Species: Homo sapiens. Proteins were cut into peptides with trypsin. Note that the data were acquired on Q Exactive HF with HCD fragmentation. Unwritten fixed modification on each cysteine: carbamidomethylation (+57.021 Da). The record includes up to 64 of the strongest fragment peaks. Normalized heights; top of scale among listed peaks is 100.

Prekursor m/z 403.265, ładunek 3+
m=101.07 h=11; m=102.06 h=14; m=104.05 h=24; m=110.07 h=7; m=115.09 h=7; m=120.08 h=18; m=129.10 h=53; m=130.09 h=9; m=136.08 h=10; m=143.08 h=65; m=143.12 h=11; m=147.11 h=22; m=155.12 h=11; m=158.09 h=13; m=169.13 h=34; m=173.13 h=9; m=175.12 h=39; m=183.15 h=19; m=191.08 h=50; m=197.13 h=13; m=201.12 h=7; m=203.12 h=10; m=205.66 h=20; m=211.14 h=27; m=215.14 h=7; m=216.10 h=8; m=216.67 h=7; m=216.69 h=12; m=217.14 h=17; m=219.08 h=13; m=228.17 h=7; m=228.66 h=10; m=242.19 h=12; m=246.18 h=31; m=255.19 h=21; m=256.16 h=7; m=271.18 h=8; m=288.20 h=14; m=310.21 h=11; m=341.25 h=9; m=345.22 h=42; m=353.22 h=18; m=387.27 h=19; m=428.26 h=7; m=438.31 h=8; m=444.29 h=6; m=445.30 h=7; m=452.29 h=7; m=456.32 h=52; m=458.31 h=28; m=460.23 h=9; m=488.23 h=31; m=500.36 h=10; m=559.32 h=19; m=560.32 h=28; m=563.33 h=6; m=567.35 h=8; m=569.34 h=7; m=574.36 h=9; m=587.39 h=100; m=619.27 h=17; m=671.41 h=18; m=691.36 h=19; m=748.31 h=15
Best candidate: IKVPVSQPIVK
Confidence: 99%
Matched intensity: 23%; Taxon: Homo sapiens; Precursor neutral mass: 1206.773 Da
Fragment annotation:
101.07 Imm-Q
129.10 y1-H2O+
130.09 y1-NH3+
147.11 y1+
211.14 b4-NH3++
228.17 y2-H2O+
228.66 y4++
242.19 b2+
246.18 y2+
341.25 b3+
438.31 b4+
456.32 y4+
567.35 y5-NH3+
671.41 y6+